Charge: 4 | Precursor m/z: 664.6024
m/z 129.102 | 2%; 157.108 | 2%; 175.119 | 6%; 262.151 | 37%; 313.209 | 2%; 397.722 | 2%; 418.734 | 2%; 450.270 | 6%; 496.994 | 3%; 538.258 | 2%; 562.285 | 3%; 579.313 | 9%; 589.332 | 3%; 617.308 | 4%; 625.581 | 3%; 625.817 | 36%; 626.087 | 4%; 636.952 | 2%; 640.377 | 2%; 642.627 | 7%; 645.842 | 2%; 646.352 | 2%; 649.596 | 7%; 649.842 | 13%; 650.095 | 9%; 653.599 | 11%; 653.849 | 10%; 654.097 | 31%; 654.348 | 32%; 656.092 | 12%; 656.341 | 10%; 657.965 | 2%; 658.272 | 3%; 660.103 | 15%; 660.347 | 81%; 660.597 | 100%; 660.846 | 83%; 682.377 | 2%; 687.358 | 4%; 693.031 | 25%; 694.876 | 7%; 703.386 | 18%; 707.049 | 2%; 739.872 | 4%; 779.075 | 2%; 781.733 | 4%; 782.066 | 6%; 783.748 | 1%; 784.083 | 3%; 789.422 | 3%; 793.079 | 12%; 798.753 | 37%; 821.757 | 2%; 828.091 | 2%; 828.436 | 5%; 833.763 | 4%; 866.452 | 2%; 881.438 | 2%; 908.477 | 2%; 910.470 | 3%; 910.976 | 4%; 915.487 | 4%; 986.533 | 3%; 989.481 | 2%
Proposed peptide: RRHETRLVEIDNGKQREFESR
Reliability: 99%
Could also be: none
Mods: none
Elemental formula: C110H183N41O36
Calculated monoisotopic mass: 2654.3749 Da
Precursor error: +2.1 ppm
Bonds covered: 10 of 20
Source protein: Prelamin-A/C (LMNA, P02545)
Location: 220-240
Taxon: Homo sapiens
Observed mass: 2654.380 Da
Explained peaks: b2++ = 157.108 | y1+ = 175.119 | y2+ = 262.151 | b2+ = 313.209 | b6++ = 418.734 | b3+ = 450.270 | y4+ = 538.258 | b4-NH3+ = 562.285 | b4+ = 579.313 | b9++ = 589.332 | y10-NH3++ = 617.308 | y20++++ = 625.581 | y10++ = 625.817 | precursor-H2O++++ = 660.103 | precursor-NH3++++ = 660.347 | precursor-NH3++++ iso1 = 660.597 | precursor-NH3++++ iso2 = 660.846 | y17+++ = 693.031 | b11-NH3++ = 694.876 | b11++ = 703.386 | y12++ = 739.872 | y19+++ = 781.733 | y19+++ iso1 = 782.066 | b19+++ = 798.753 | y20+++ = 833.763 | b15-NH3++ = 908.477 | y15++ = 910.470 | y15++ iso1 = 910.976 | b16-NH3++ = 986.533

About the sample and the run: Source organism: Homo sapiens. Digestion protease: trypsin. Fragmentation type: HCD.